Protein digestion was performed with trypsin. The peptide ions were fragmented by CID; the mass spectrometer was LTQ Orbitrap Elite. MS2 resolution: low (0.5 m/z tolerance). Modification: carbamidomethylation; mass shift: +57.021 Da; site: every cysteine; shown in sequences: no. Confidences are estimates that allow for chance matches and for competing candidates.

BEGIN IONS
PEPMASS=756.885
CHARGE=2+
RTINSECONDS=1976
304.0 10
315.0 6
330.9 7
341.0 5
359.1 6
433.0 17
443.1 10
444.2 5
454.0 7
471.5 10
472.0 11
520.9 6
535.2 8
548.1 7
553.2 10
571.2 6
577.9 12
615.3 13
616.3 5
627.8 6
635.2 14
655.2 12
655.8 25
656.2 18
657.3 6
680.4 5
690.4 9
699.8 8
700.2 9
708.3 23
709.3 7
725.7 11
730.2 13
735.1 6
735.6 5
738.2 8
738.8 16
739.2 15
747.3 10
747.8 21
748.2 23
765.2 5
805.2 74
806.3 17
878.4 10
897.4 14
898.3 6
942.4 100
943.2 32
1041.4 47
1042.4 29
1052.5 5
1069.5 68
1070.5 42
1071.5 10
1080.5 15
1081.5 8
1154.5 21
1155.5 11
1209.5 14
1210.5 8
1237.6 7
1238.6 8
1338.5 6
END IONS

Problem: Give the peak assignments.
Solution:
- y2, 304.0
- y3, 433.0
- y4, 548.1
- y5, 635.2
- y6, 748.2
- y7, 805.2
- y8, 942.4
- y9, 1041.4
- y10, 1154.5
- y10(2+), 577.9
- y12(2+), 655.8
- b4, 359.1
- b6, 571.2
- b7, 708.3
- b8, 765.2
- b9, 878.4
- b11, 1080.5
- b12, 1209.5
- b13, 1338.5
- y6-H2O, 730.2
- b4-H2O, 341.0
- b5-H2O, 454.0
- b6-H2O, 553.2
- b7-H2O, 690.4
- a7, 680.4
- a11, 1052.5
- b5 or y8(2+), 472.0
- precursor-H2O(2+), 747.8
- b7+i, 709.3
- y7+i, 806.3
- y8+i, 943.2
- y9+i, 1042.4
- b11+i, 1081.5
- y10+i, 1155.5
- b12+i, 1210.5

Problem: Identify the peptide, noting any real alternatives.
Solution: TTGVIVHGLSDEER 99%

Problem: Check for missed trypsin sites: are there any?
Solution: Zero.

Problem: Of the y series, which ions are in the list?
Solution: y2, y3, y4, y5, y6, y7, y8, y9, y10 and y12.

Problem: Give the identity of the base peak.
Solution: The peak at m/z 942.4 is assigned to y8, which represents the last 8 residues (HGLSDEER), charge 1+.

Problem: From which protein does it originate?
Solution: Protein translocase subunit SecA (secA, B5ZRT0, Rhizobium leguminosarum), residues 155 to 168 (shared; other genes: 1).